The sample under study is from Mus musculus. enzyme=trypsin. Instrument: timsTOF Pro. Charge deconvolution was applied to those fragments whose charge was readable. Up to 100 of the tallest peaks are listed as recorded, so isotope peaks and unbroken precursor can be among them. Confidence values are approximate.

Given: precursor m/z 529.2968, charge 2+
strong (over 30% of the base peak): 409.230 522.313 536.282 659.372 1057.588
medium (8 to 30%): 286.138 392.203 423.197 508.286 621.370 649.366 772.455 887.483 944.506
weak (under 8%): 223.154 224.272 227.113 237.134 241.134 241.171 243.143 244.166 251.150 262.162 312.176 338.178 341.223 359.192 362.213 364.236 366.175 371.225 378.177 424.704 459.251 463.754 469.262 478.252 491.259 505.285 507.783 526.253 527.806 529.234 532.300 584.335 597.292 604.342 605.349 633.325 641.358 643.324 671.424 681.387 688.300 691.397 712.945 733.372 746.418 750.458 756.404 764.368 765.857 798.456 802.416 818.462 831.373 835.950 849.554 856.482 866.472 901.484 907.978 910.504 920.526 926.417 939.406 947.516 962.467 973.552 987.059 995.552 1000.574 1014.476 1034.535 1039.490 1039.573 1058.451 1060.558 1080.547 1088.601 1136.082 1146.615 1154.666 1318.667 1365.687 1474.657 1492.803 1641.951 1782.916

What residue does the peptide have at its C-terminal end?
That is arginine (R).

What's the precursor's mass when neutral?
By the relation M = (m/z − 1.00728) × 2, M is 1056.579 Da.

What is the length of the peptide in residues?
Residues: 9.

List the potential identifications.
LGDLHIPHR, 99%

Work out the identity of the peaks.
409.23 [y3]; 659.37 [y5]; 1057.59 [precursor]; 522.31 [y4]; 536.28 [b5]; 508.29 [a5]; 649.37 [b6]; 944.51 [y8]; 772.46 [y6]; 887.48 [y7]; 286.14 [b3]; 621.37 [a6]; 423.20 [int(GDLH)]; 392.20 [y3-NH3]; 251.15 [int(LH)]; 364.24 [int(LHI)]; 366.18 [int(DLH)]; 505.29 [y4-NH3]; 223.15 [int(LH-CO)]; 746.42 [b7]; 312.18 [y2]; 463.75 [y8-H2O^2]

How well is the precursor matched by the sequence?
We calculate m/z 529.2987, so the error is -3.6 ppm.

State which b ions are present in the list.
b3, b5, b6 and b7.

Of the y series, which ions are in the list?
y2, y3, y4, y5, y6, y7 and y8.

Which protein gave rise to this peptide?
Vacuolar protein sorting-associated protein 29 (Vps29, Q9QZ88), residues 6 to 14.